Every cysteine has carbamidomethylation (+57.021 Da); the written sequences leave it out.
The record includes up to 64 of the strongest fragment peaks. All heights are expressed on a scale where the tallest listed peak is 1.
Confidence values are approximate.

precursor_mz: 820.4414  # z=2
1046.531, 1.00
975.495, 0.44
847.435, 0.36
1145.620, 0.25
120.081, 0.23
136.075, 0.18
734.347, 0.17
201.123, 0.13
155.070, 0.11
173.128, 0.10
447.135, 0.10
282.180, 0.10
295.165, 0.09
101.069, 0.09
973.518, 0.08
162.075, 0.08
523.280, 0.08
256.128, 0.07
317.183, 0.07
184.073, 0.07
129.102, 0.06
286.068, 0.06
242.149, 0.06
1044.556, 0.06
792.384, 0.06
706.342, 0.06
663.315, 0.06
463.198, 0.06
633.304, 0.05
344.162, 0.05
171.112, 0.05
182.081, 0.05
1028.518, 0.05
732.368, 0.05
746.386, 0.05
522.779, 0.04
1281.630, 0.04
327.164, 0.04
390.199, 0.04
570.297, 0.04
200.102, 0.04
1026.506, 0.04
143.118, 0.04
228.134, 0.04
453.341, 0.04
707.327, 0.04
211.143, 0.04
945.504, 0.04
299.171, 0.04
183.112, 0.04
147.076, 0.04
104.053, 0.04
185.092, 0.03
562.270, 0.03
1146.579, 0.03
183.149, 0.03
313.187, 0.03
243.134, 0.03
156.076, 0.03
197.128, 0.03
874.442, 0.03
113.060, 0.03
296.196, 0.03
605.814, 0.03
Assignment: TPAMYVAIQAVLSLY
Est. probability: 0.99
Modified residues: none; Chemical formula: C77H122N16O21S; Calculated monoisotopic mass: 1638.8691 Da; Error: -0.5 ppm; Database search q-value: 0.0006; Residues the ladder does not order: T1-V6, V11-S13
Fragment assignments:
101.07 imm Q
104.05 imm M
136.08 imm Y
171.11 a2
173.13 int LS-CO
182.08 y1
183.11 int LS-H2O
200.10 int QA
201.12 int LS
242.15 a3
295.17 y2
299.17 int QAV
313.19 int AIQ
463.20 int PAMY
562.27 int PAMYV
633.30 int PAMYVA
663.32 b6
734.35 b7
847.44 b8
975.50 b9
1028.52 b10-H2O
1046.53 b10

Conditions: The biological source of the sample is Mus musculus. The sample: extract: 80% acetonitrile supernatant, HLB solid phase extraction, reduced and alkylated peptides. No protease step here; the peptides were measured undigested. The data come from Q Exactive.